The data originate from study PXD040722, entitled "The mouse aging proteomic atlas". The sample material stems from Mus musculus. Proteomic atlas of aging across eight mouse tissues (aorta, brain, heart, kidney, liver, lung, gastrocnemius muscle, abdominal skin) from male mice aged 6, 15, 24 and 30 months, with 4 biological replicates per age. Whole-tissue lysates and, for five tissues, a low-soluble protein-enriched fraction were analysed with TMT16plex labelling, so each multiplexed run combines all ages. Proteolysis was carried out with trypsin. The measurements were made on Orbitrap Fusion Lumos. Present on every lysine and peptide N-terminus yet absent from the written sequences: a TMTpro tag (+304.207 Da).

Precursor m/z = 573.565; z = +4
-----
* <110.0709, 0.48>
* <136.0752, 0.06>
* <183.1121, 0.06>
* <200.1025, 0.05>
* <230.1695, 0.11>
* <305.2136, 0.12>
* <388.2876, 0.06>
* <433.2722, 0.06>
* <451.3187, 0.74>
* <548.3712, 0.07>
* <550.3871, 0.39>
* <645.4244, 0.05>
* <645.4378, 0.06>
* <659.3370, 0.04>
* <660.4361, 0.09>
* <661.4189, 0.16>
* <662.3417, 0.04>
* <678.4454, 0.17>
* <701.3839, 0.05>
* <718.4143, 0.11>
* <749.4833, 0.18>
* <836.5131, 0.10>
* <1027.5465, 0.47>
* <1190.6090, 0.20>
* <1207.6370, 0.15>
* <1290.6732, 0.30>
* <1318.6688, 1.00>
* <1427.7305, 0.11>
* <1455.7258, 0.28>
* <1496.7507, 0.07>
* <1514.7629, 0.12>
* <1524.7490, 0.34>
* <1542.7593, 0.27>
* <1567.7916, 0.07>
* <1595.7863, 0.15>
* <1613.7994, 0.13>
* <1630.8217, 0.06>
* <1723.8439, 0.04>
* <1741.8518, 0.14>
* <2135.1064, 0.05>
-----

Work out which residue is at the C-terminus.
Lysine, written K.

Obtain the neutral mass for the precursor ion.
Mass (neutral) 2290.231 Da, computed as (m/z − 1.00728) × 4.

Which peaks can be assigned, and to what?
451.3187 y1+ | 550.3871 y2+ | 678.4454 y3+ | 749.4833 y4+ | 836.5131 y5+ | 433.2722 b1+ | 718.4143 b3+ | 1027.5465 b6+ | 1190.6090 b7+ | 1318.6688 b8+ | 1455.7258 b9+ | 1542.7593 b10+ | 1613.7994 b11+ | 1741.8518 b12+ | 660.4361 y3-H2O+ | 661.4189 y3-NH3+ | 701.3839 b3-NH3+ | 1524.7490 b10-H2O+ | 1595.7863 b11-H2O+ | 1723.8439 b12-H2O+ | 1290.6732 a8+ | 1427.7305 a9+ | 1514.7629 a10+ | 200.1025 internal AQ | 110.0709 H immonium | 136.0752 Y immonium | 305.2136 cleaved tag

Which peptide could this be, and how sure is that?
1. QERPPDYQHSAQVK (99%)

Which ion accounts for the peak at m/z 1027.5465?
m/z 1027.5465 = b6+; the first 6 residues (QERPPD), charge 1+.